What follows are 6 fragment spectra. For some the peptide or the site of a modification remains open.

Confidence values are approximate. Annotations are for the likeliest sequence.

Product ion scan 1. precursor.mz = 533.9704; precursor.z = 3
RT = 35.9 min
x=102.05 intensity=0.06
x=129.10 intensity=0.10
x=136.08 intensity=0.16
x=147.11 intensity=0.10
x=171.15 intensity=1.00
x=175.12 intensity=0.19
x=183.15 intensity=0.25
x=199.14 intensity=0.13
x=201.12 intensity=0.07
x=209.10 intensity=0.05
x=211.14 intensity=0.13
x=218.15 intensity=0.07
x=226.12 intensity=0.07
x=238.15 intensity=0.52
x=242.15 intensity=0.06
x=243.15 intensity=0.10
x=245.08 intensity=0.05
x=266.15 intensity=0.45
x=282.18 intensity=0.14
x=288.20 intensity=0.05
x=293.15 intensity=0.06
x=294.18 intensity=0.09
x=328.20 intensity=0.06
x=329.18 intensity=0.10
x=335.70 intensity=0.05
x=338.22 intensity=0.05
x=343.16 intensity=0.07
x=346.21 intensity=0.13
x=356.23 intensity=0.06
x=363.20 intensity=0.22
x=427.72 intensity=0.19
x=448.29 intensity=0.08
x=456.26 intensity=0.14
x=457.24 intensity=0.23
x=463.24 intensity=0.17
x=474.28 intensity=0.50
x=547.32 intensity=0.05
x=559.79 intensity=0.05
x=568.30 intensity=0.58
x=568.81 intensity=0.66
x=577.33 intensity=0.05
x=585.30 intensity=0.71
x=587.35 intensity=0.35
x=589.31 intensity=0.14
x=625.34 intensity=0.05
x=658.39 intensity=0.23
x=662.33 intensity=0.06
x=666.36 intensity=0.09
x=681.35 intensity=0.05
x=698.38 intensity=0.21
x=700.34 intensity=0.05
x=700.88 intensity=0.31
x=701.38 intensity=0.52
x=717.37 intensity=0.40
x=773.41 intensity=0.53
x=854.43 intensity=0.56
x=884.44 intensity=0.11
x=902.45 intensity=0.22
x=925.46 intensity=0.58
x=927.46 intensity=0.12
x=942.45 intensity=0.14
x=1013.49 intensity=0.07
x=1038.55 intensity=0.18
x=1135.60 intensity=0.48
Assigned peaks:
ion	m/z
y1-H2O+	129.10
y1+	147.11
y2-NH3+	201.12
y2+	218.15
y6++	294.18
b4+	329.18
y6+	587.35
y7+	658.39
b8+	700.34
Call: GTGIAAQTAGIAAAARAK isolated at M+1 - very low
Precursor neutral mass: 1598.889 Da (M+1 peak)

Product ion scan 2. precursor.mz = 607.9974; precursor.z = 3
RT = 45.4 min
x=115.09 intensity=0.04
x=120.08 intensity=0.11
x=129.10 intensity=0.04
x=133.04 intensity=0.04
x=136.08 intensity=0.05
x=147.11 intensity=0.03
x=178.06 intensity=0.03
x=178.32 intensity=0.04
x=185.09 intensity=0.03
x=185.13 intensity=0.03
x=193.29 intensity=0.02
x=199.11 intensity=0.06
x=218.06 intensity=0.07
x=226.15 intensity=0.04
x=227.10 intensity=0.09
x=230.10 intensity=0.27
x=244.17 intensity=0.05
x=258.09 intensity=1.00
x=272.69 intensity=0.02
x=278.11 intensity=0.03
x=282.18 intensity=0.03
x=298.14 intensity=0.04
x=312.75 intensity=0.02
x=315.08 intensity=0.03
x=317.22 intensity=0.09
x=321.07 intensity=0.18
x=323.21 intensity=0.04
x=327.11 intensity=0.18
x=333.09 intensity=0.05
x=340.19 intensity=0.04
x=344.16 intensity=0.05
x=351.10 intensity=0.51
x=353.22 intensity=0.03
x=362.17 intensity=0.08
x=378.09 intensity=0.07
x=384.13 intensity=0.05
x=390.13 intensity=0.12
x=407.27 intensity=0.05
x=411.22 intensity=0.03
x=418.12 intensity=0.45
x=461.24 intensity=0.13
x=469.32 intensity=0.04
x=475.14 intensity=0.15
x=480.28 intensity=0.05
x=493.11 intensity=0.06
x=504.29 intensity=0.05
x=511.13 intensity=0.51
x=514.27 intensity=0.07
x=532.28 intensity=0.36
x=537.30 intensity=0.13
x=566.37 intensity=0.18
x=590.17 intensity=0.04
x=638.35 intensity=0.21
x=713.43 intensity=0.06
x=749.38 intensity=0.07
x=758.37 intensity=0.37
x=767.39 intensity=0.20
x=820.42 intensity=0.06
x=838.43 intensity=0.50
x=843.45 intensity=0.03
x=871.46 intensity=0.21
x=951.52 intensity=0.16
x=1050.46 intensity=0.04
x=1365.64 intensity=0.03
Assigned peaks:
ion	m/z
y1-H2O+	129.10
Imm-Y	136.08
y1+	147.11
b2+	199.11
internal GYG	278.11
internal APE	298.14
y3+	317.22
internal PEI	340.19
b3-H2O+	344.16
b3+	362.17
b4+	461.24
y4+	480.28
b5-H2O+	514.27
b5+	532.28
y5+	537.30
y6+	638.35
y7-H2O+	749.38
b7+	758.37
y7+	767.39
y8-H2O+	820.42
y8+	838.43
b8+	871.46
y9+	951.52
Call: PTYVAPEIIAETGYGLK - fairly high
Modifications: none | Monoisotopic mass: 1820.9560 Da | Bonds covered: 13 of 16 | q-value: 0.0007 | Precursor neutral mass: 1820.970 Da | Peptide ends: one end was not made by the enzyme | Order not shown by the fragments: P1-T2, P6-E7, G15-L16

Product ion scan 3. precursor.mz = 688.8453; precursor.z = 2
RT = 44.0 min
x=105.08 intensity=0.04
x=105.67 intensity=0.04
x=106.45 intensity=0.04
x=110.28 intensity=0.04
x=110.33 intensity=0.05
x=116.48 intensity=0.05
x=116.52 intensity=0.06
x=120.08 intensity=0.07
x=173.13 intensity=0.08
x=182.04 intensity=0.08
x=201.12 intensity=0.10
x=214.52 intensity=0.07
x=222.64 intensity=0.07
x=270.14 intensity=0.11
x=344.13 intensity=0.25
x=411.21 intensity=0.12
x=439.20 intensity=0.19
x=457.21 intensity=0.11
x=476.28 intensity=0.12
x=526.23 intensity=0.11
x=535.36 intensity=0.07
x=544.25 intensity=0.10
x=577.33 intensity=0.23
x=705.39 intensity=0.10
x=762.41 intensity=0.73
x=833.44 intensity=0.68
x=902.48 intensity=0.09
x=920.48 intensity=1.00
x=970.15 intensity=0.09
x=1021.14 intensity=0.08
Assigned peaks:
ion	m/z
internal LS-CO	173.13
internal LS	201.12
b3+	344.13
b4-H2O+	439.20
b4+	457.21
y4+	476.28
b5-H2O+	526.23
b5+	544.25
y5+	577.33
y6+	705.39
y7+	762.41
y8+	833.44
y9-H2O+	902.48
y9+	920.48
Call: C(pyrocam)LSLSAGQTTLSR - medium
Precursor neutral mass: 1375.676 Da

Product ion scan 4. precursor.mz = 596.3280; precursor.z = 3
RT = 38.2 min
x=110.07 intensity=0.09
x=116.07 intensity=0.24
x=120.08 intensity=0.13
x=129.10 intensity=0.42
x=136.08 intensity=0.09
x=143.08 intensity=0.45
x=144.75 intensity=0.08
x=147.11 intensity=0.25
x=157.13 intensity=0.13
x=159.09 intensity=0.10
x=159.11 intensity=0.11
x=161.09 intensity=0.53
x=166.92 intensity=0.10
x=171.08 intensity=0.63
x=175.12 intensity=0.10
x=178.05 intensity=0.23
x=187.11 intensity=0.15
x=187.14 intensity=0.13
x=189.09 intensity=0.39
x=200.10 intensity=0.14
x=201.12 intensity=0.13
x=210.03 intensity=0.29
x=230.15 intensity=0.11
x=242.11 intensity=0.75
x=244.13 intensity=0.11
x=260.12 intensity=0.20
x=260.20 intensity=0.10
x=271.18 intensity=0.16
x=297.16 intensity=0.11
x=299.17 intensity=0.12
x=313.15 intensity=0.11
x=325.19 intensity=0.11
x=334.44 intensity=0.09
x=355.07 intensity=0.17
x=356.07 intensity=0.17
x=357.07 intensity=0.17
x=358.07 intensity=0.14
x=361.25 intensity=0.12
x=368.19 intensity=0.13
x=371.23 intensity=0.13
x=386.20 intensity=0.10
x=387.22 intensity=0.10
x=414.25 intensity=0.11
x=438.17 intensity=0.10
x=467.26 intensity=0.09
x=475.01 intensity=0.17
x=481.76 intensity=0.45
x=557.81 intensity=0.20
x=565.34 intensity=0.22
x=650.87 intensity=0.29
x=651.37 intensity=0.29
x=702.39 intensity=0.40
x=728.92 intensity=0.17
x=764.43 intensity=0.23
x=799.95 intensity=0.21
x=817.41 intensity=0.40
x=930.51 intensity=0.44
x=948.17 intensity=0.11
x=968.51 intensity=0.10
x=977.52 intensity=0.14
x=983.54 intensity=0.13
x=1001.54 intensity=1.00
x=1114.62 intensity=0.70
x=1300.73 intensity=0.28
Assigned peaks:
ion	m/z
Imm-H	110.07
Imm-F	120.08
y1-H2O+	129.10
internal AA	143.08
y1+	147.11
internal VS-CO	159.11
a2+	161.09
b2-H2O+	171.08
internal VS	187.11
b2+	189.09
internal AAG	200.10
b3-H2O+	242.11
internal TAA	244.13
b3+	260.12
y2+	260.20
internal AAGV	299.17
b4-H2O+	313.15
y3+	361.25
internal SVIA	371.23
y10++	557.81
y5+	565.34
y12++	650.87
y12++ 13C	651.37
y6+	702.39
y14++	728.92
y15++	764.43
y16++	799.95
y7+	817.41
y8+	930.51
y9-H2O+	983.54
y9+	1001.54
y10+	1114.62
y12+	1300.73
Call: STAAGVSVIALDHGFTIK - high
Modifications: none | Monoisotopic mass: 1785.9625 Da | Bonds covered: 13 of 17 | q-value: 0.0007 | Precursor neutral mass: 1785.962 Da | Peptide ends: one end was not made by the enzyme | Order not shown by the fragments: S1-T2, G5-V6, S7-V8, G14-F15

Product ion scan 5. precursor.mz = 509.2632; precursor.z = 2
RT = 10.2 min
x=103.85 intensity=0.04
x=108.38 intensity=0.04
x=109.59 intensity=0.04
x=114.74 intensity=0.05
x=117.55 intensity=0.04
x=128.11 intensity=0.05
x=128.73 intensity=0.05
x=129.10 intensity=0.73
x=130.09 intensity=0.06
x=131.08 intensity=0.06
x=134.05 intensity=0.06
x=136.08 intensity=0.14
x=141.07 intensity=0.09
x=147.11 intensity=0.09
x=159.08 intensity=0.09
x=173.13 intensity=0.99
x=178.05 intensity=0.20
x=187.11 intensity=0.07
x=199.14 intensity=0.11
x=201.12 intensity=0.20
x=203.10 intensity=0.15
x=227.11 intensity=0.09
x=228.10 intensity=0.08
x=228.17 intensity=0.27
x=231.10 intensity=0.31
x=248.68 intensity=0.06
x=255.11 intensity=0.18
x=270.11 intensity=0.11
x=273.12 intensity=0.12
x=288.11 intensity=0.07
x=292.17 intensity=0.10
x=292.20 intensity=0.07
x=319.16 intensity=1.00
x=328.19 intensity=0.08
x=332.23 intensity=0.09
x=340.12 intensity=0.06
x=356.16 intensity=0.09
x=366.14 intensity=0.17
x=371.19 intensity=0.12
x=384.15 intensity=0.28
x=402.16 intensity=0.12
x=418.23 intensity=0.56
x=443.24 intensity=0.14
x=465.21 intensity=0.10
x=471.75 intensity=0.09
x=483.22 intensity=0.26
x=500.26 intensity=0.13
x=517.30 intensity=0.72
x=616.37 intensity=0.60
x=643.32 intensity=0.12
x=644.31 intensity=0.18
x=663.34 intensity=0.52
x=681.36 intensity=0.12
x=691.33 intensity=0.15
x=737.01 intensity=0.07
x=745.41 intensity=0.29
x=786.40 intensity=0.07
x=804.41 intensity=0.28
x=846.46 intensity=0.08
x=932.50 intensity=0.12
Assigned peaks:
ion	m/z
internal GT-CO	131.08
y1+	134.05
internal GT-H2O	141.07
internal GT	159.08
internal VV	199.14
internal TE-CO	203.10
internal VK	228.17
internal TE	231.10
b4-H2O+	255.11
b4+	273.12
y3+	319.16
internal EVV	328.19
b5-H2O+	384.15
b5+	402.16
y4+	418.23
y9-H2O++	443.24
y10-H2O++	471.75
b6-H2O+	483.22
prec-H2O++	500.26
y5+	517.30
y6+	616.37
b8-H2O+	681.36
y7+	745.41
y8+	846.46
Call: GGGTEVVVKGD - high
Modifications: none | Monoisotopic mass: 1016.5138 Da | Bonds covered: 7 of 10 | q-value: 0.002 | Precursor neutral mass: 1016.512 Da | Peptide ends: one end was not made by the enzyme | Order not shown by the fragments: K9-G10

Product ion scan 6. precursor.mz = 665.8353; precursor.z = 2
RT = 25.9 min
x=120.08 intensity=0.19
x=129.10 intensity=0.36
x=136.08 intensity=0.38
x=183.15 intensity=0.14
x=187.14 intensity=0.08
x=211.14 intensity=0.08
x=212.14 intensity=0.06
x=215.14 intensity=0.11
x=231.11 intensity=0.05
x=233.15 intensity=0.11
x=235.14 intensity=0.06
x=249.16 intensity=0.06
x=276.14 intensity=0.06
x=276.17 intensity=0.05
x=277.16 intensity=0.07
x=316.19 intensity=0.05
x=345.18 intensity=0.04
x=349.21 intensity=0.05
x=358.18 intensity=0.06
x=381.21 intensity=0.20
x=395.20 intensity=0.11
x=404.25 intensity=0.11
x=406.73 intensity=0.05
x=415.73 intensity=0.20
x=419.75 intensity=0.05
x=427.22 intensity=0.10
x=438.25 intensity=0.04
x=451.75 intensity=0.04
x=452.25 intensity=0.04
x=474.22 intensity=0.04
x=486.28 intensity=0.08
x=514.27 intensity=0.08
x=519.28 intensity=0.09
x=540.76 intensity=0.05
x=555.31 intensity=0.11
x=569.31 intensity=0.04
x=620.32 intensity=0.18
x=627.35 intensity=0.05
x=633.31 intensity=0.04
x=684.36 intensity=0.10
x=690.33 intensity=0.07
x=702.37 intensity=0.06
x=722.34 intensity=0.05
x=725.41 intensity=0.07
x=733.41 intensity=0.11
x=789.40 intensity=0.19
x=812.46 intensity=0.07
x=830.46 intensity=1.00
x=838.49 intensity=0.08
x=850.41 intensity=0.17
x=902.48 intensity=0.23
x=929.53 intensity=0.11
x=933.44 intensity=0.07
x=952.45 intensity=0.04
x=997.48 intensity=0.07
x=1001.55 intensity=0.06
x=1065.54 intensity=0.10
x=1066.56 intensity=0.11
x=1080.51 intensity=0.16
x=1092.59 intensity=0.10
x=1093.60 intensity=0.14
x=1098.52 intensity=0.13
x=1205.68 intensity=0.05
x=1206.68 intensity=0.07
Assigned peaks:
ion	m/z
Imm-F	120.08
y2-H2O+	215.14
y2+	233.15
b2+	276.17
y3-H2O+	316.19
b11-H2O++	540.76
b8+	722.34
b9+	850.41
b10+	997.48
b11-H2O+	1080.51
b11+	1098.52
Call: FKGSGSGTQFTLT - fairly high
Modifications: none | Monoisotopic mass: 1329.6565 Da | Bonds covered: 5 of 12 | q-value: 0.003 | Precursor neutral mass: 1329.656 Da | Peptide ends: one end was not made by the enzyme | Order not shown by the fragments: F1-K2, G3-T8, L12-T13

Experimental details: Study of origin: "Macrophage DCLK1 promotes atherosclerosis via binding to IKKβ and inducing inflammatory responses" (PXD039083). organism=Homo sapiens. Sample details: strain: HEK293T; material: cell lysate immunoprecipitate; genotype: Flag-DCLK1 overexpression; extract: co-immunoprecipitation. Proteolysis was carried out with trypsin. Recorded with HCD fragmentation (instrument: Q Exactive Plus).